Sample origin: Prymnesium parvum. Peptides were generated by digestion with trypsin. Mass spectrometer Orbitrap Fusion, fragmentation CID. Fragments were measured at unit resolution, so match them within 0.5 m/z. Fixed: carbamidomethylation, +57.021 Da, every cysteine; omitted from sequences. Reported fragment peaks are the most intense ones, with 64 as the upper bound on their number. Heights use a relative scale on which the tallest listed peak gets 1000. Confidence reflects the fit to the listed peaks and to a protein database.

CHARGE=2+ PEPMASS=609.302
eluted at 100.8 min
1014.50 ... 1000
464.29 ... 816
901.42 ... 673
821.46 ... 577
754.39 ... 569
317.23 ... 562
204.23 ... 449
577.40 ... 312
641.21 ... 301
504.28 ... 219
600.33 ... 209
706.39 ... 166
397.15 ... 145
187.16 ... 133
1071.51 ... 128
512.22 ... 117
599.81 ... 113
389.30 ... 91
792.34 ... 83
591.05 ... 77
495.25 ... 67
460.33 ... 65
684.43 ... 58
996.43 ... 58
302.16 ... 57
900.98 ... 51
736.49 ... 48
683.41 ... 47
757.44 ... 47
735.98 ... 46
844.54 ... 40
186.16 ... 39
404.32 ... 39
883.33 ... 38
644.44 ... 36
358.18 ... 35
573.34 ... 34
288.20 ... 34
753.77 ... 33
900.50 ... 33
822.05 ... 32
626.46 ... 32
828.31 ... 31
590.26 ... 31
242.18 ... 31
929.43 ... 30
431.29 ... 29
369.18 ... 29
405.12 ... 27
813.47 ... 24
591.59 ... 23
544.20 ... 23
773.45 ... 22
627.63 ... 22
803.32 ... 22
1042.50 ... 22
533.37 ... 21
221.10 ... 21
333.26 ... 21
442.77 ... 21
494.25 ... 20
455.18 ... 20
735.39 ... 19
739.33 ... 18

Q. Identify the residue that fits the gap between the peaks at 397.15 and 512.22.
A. They sit 115.07 apart, and that matches aspartate (D) (residue mass 115.03).

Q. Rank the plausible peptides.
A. (pyro)-QVGEDELFLGK
Confidence: 0.99

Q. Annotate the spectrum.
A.
1014.50	b9
464.29	y4
901.42	b8
821.46	y7
754.39	b7
317.23	y3
204.23	y2
577.40	y5
641.21	b6
504.28	y9^2
600.33	precursor-18^2
706.39	y6
397.15	b4
187.16	y2-17
1071.51	b10
512.22	b5
996.43	b9-18
186.16	y2-18
883.33	b8-18
369.18	a4
494.25	b5-18

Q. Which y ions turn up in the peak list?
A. y2, y3, y4, y5, y6, y7 and y9.